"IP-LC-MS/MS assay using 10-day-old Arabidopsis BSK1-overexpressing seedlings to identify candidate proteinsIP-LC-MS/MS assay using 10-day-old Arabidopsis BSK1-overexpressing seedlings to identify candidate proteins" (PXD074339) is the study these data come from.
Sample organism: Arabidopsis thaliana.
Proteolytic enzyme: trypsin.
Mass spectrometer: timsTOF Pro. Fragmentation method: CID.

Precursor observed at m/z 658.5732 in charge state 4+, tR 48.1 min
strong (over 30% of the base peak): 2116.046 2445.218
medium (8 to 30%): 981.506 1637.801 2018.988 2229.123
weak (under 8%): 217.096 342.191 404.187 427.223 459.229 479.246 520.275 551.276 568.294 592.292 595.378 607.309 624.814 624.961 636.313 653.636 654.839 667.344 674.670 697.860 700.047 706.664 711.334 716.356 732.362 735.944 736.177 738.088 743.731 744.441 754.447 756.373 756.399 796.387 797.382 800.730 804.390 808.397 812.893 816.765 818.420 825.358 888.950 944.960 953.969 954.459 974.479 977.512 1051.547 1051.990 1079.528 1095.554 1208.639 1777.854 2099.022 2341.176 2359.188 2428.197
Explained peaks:
int. PIM: 342.191
int. SELP: 427.223
int. PIMH: 479.246
y3: 520.275
y13+++: 592.292
int. PIMHQ: 607.309
y4: 667.344
y10++: 697.860
y17+++: 743.731
y5: 796.387
y14-NH3++: 944.960
b17-NH3++: 974.479
y7: 981.506
y8: 1095.554
y9: 1208.639
y12: 1637.801
y15: 2018.988
y16-NH3: 2099.022
y16: 2116.046
y17: 2229.123
y18-NH3: 2341.176
y19-NH3: 2428.197
y19: 2445.218
Peptide call: SVSELPIMHQDWLNGKEFK[Carbamidomethyl]C[Carbamidomethyl]R
Estimated confidence: 75%
Not ruled out: anything else, probability 25%
Precursor neutral mass: 2630.264 Da